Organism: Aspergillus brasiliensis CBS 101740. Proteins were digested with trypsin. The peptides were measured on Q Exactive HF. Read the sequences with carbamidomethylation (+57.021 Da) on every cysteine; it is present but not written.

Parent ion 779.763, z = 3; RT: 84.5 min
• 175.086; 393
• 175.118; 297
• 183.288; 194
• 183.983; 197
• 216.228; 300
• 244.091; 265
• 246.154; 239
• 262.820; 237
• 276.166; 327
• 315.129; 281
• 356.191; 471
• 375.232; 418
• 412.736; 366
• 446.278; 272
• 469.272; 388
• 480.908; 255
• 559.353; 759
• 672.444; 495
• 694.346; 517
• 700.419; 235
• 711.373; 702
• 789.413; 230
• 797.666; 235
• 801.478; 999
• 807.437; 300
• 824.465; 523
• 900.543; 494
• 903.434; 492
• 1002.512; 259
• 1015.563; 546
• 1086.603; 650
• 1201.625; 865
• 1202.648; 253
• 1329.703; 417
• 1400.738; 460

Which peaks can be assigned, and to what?
y1 +R 175.118; y2 +T 276.166; y3 +V 375.232; y4 +A 446.278; y5 +L 559.353; y6 +I 672.444; y7 +E 801.478; y8 +V 900.543; y9 +D 1015.563; y10 +A 1086.603; y11 +D 1201.625; y12 +Q 1329.703; y13 +A 1400.738; b8 711.373; b9 +L 824.465; b8-NH3 694.346; b9-NH3 807.437; int. QD 244.091; int. AQD 315.129

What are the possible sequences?
QGGAVINALLAQDADVEILAVTR, 99%

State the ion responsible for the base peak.
Ion y7 is the peak at m/z 801.478: the last 7 residues (EILAVTR), charge 1+.

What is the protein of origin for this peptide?
NmrA-like domain-containing protein (ASPBRDRAFT_36379, A0A1L9UZQ4), residues 14 to 36.